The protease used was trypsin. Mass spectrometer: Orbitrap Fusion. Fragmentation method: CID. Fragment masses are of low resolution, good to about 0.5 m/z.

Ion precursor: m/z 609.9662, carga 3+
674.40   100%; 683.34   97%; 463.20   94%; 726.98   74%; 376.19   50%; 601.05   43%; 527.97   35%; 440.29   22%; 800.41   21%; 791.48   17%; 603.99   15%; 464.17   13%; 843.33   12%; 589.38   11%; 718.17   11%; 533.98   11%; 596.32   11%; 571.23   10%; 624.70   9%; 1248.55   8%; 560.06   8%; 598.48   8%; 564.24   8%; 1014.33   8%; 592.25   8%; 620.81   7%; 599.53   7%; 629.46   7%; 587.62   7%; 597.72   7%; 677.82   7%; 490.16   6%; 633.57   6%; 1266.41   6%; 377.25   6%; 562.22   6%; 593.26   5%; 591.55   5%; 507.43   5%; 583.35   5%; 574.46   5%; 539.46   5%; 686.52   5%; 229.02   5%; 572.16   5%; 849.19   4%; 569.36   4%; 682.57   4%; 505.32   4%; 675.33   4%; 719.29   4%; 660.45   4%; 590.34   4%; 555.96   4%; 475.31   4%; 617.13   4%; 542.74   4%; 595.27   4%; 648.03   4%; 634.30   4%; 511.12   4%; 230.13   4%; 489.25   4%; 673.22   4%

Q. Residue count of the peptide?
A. 15 residues.

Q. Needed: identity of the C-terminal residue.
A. K = lysine.

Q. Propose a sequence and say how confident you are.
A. DIPNMFMDSAGSVSK(+229.16)
Match probability: 0.99
Not ruled out: none

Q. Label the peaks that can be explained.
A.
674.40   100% b13-H2O^2; 683.34   97% b13^2; 463.20   94% y2; 726.98   74% b14^2; 376.19   50% y1; 601.05   43% ?; 527.97   35% ?; 440.29   22% b4; 800.41   21% y13^2; 791.48   17% y13-H2O^2; 603.99   15% prec-H2O^3; 464.17   13% y2 M+1; 843.33   12% ?; 589.38   11% ?; 718.17   11% b6; 533.98   11% ?; 596.32   11% ?; 571.23   10% b5; 624.70   9% b12-H2O^2; 1248.55   8% b12-H2O; 560.06   8% ?; 598.48   8% ?; 564.24   8% ?; 1014.33   8% ?; 592.25   8% ?; 620.81   7% ?; 599.53   7% ?; 629.46   7% y10^2; 587.62   7% ?; 597.72   7% ?; 677.82   7% ?; 490.16   6% y8^2; 633.57   6% ?; 1266.41   6% b12; 377.25   6% y1 M+1; 562.22   6% y3; 593.26   5% ?; 591.55   5% ?; 507.43   5% ?; 583.35   5% ?; 574.46   5% ?; 539.46   5% ?; 686.52   5% ?; 229.02   5% b2; 572.16   5% b5 M+1; 849.19   4% b7; 569.36   4% ?; 682.57   4% ?; 505.32   4% ?; 675.33   4% ?; 719.29   4% b6 M+1; 660.45   4% ?; 590.34   4% ?; 555.96   4% y9^2; 475.31   4% ?; 617.13   4% ?; 542.74   4% ?; 595.27   4% ?; 648.03   4% ?; 634.30   4% ?; 511.12   4% ?; 230.13   4% ?; 489.25   4% ?; 673.22   4% ?

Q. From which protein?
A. Erlin-2 (ERLIN2, O94905), residues 300 to 314.

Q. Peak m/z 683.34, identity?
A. For m/z 683.34, the assignment is b13^2: the first 13 residues (DIPNMFMDSAGSV), charge 2+.

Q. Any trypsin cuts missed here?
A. No site was missed.